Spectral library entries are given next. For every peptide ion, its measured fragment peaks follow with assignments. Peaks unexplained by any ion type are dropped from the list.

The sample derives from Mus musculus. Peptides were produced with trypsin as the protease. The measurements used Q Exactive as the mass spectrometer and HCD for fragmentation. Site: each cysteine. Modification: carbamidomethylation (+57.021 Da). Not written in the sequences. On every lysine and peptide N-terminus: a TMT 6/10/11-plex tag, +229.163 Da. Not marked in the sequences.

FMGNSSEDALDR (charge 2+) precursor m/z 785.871
102.055 ... 5 Imm-E
112.087 ... 10 Imm-R-NH3
158.092 ... 13 y1-NH3
175.119 ... 100 y1
230.170 ... 91 whole tag
273.119 ... 16 y2-NH3
290.145 ... 6 y2
332.109 ... 3 int SED
349.243 ... 21 a1
377.238 ... 36 b1
386.203 ... 5 y3-NH3
457.238 ... 4 y4-NH3
474.267 ... 70 y4
480.284 ... 5 a2
508.279 ... 15 b2
565.300 ... 7 b3
589.293 ... 11 y5
679.343 ... 14 b4
738.380 ... 4 a5
766.374 ... 10 b5
776.866 ... 5 parent-H2O++
777.355 ... 5 parent-NH3++
805.371 ... 5 y7
853.408 ... 6 b6
892.403 ... 4 y8
954.453 ... 4 a7
982.447 ... 7 b7
1063.463 ... 11 y10
1097.475 ... 36 b8
1168.512 ... 13 b9
1194.504 ... 17 y11
1396.619 ... 11 b11
Match confidence: 0.99

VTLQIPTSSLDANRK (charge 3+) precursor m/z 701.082
101.071 ... 19 Imm-Q
171.112 ... 6 int PT-CO
187.144 ... 9 int TL-CO
197.128 ... 5 int TL-H2O
199.107 ... 6 int PT
214.154 ... 8 int LQ-CO
215.139 ... 9 int TL
230.170 ... 100 whole tag
242.149 ... 11 int LQ
301.243 ... 28 a1
329.238 ... 33 b1
343.197 ... 14 int TLQ
359.231 ... 56 y4++
376.275 ... 37 y1
430.285 ... 26 b2
515.380 ... 5 a3
543.369 ... 28 b3
643.433 ... 9 a4
659.368 ... 45 y10++
671.427 ... 67 b4
695.079 ... 7 parent-H2O+++
715.910 ... 10 y11++
717.455 ... 16 y4
784.511 ... 34 b5
815.454 ... 8 y5-NH3
836.481 ... 5 y13++
887.004 ... 10 y14++
1220.678 ... 5 y9
1300.706 ... 8 y10-NH3
1317.730 ... 52 y10
1430.816 ... 5 y11
Match confidence: 0.99

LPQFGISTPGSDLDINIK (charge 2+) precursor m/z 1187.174
101.071 ... 2 Imm-Q
120.081 ... 4 Imm-F
198.123 ... 4 int PQ-CO
226.118 ... 24 int PQ
230.170 ... 100 whole tag
315.259 ... 37 a1
343.254 ... 54 b1
357.140 ... 6 int PGSD
373.187 ... 5 int PQF
376.275 ... 34 y1
430.208 ... 9 int PQFG
440.306 ... 3 b2
489.359 ... 14 y2
540.370 ... 5 a3
543.292 ... 5 int PQFGI
568.365 ... 10 b3
585.251 ... 9 int PGSDLD
603.402 ... 18 y3
687.438 ... 6 a4
715.433 ... 6 b4
716.486 ... 20 y4
772.453 ... 10 b5
831.512 ... 5 y5
857.544 ... 4 a6
885.539 ... 6 b6
944.595 ... 8 y6
972.570 ... 6 b7
1055.608 ... 2 b8-H2O
1059.622 ... 2 y7
1073.620 ... 4 b8
1074.620 ... 5 b8 isotope
1283.711 ... 2 y10-NH3
1300.730 ... 16 y10
1301.733 ... 16 y10 isotope
1401.780 ... 2 y11
1402.785 ... 2 y11 isotope
1488.811 ... 4 y12
1489.810 ... 6 y12 isotope
Match confidence: 0.99

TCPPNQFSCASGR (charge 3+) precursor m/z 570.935
101.071 ... 9 Imm-Q
112.087 ... 5 Imm-R-NH3
120.081 ... 32 Imm-F
133.043 ... 9 Imm-C(cam)
158.092 ... 10 y1-NH3
175.119 ... 14 y1
212.103 ... 4 int PN
215.114 ... 3 y2-NH3
230.170 ... 14 whole tag
232.075 ... 2 int CA
232.140 ... 4 y2
248.070 ... 6 int SC
302.146 ... 4 y3-NH3
303.222 ... 3 a1
309.155 ... 10 int PPN
319.107 ... 6 int SCA
319.172 ... 9 y3
331.218 ... 11 b1
373.182 ... 3 y4-NH3
390.209 ... 11 y4
437.213 ... 3 int PPNQ
463.253 ... 15 a2
473.237 ... 5 b2-H2O
491.248 ... 100 b2
550.239 ... 12 y5
588.301 ... 4 b3
637.271 ... 30 y6
784.339 ... 17 y7
799.396 ... 8 b5
895.371 ... 5 y8-NH3
912.397 ... 4 y8
927.453 ... 2 b6
Match confidence: 0.99

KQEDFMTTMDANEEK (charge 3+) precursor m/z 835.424
104.053 ... 5 Imm-M
120.080 ... 4 Imm-F
230.169 ... 100 whole tag
376.274 ... 96 y1
422.766 ... 7 b3++
480.280 ... 85 b4++
505.316 ... 17 y2
553.814 ... 29 b5++
587.425 ... 4 b1
616.348 ... 4 y3-H2O
619.333 ... 20 b6++
634.358 ... 12 y3
660.852 ... 12 b7-H2O++
669.857 ... 13 b7++
711.375 ... 11 b8-H2O++
720.381 ... 7 b8++
748.401 ... 13 y4
819.438 ... 18 y5
843.414 ... 14 b10++
934.464 ... 13 y6
959.552 ... 11 b4
1065.503 ... 7 y7
1106.621 ... 5 b5
1166.554 ... 6 y8
1267.599 ... 5 y9
Match confidence: 0.99